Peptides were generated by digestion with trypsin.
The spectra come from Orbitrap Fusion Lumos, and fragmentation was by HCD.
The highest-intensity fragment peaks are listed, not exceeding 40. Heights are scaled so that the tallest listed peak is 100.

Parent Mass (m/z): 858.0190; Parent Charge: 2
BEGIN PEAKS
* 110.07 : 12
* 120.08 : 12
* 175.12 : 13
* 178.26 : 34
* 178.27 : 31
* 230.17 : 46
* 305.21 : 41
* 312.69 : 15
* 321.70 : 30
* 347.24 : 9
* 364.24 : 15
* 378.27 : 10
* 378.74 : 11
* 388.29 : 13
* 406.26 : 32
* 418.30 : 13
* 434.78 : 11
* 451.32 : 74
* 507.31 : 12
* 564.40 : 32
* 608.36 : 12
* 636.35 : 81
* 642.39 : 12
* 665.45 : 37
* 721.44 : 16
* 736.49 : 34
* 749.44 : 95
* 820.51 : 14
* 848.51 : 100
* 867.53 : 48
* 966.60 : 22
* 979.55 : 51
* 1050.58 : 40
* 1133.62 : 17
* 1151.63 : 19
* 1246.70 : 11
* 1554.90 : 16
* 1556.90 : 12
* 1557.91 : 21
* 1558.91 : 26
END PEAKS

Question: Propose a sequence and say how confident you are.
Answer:
- (+304.21)-TTELVMATLK(+304.21) - very high

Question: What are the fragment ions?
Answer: 305.21 [tag ion]; 378.27 [a1]; 406.26 [b1]; 451.32 [y1]; 507.31 [b2]; 564.40 [y2]; 608.36 [a3]; 636.35 [b3]; 665.45 [y3]; 721.44 [a4]; 736.49 [y4]; 749.44 [b4]; 820.51 [a5]; 848.51 [b5]; 867.53 [y5]; 966.60 [y6]; 979.55 [b6]; 1050.58 [b7]; 1133.62 [b8-H2O]; 1151.63 [b8]; 1246.70 [b9-H2O]

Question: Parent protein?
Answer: Ubiquinol-cytochrome-c reductase complex assembly factor 3 (Uqcc3, Q8K2T4), residues 56 to 65.

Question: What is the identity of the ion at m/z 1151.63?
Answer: It is b8 at m/z 1151.63: the first 8 residues (TTELVMAT), charge 1+.

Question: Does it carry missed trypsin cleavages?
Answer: No missed sites.

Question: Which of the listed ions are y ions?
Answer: y1, y2, y3, y4, y5 and y6.